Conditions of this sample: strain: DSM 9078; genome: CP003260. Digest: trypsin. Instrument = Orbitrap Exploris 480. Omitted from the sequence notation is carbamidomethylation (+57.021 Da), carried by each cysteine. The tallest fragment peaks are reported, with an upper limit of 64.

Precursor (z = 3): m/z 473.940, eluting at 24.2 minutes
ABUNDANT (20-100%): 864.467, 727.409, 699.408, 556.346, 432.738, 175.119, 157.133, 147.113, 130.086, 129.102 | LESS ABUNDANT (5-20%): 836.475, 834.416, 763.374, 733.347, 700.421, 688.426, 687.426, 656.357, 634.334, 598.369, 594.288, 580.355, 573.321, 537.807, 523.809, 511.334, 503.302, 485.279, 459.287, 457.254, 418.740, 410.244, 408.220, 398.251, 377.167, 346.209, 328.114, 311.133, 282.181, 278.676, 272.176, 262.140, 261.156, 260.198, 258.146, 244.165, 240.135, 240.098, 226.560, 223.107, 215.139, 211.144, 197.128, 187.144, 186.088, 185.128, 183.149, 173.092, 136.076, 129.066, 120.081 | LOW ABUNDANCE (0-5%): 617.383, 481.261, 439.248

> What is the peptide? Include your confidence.
RGAILSEHPLAQK
P(correct): 0.99

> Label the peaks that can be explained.
y1 (147.113), y3 (346.209), y5 (556.346), y5++ (278.676), b4 (398.251), b5 (511.334), b6 (598.369), b7 (727.409), b8 (864.467), b8++ (432.738), b9++ (481.261), b10++ (537.807), b11++ (573.321), y1-H2O (129.102), y1-NH3 (130.086), y2-NH3 (258.146), b6-H2O (580.355), a8 (836.475), PLA internal (282.181)

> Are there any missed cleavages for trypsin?
The count is 1, after R1.

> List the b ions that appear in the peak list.
b4, b5, b6, b7, b8, b9, b10 and b11.